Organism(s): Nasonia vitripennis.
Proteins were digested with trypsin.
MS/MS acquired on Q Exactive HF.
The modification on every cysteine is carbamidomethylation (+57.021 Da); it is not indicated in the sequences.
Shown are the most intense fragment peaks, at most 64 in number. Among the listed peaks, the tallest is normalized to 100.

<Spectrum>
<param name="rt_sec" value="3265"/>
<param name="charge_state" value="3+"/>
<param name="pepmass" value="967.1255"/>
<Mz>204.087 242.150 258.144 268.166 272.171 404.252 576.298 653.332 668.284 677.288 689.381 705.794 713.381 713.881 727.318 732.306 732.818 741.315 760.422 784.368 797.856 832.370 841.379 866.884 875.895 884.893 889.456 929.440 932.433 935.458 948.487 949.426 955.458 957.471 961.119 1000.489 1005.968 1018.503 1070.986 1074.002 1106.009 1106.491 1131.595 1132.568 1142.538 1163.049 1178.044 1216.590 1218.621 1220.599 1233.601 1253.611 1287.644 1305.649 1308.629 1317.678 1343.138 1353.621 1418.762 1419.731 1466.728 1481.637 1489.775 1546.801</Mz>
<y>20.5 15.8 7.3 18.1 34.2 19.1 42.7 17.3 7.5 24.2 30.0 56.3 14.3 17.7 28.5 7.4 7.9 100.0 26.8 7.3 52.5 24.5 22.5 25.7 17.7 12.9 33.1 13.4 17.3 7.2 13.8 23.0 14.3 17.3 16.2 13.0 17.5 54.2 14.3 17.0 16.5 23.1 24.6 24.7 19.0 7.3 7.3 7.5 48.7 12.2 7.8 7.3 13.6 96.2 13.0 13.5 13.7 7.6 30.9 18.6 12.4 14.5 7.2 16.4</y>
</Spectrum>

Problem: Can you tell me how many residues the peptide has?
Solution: 27 amino acid residues.

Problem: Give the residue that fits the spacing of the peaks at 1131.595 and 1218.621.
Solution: The spacing comes out at 87.026. That corresponds to serine (S), residue mass 87.032.

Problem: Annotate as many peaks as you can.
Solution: 404.252 [y3]; 576.298 [y5]; 689.381 [y6]; 760.422 [y7]; 889.456 [y8]; 1018.503 [y9]; 1131.595 [y10]; 1218.621 [y11]; 1305.649 [y12]; 653.332 [y12^2]; 1418.762 [y13]; 1489.775 [y14]; 1546.801 [y15]; 1074.002 [y20^2]; 1142.538 [y21^2]; 1178.044 [y22^2]; 1343.138 [y25^2]; 677.288 [b12^2]; 705.794 [b13^2]; 1481.637 [b14]; 741.315 [b14^2]; 797.856 [b15^2]; 841.379 [b16^2]; 884.893 [b17^2]; 1005.968 [b19^2]; 1106.009 [b21^2]; 258.144 [y2-H2O]; 1000.489 [y9-H2O]; 1287.644 [y12-H2O]; 268.166 [b3-H2O]; 668.284 [b12-H2O^2]; 732.306 [b14-H2O^2]; 832.370 [b16-H2O^2]; 875.895 [b17-H2O^2]; 932.433 [b18-H2O^2]; 961.119 [p-H2O^3]; 242.150 [int(GAL)]

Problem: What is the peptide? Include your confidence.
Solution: LTAMQAHHCSSEGALSSLEEAIGDKEK (confident, 99%)

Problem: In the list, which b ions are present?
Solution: b12, b13, b14, b15, b16, b17, b19 and b21.

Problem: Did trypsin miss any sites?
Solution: Cleavage was missed after K25, for a total of 1.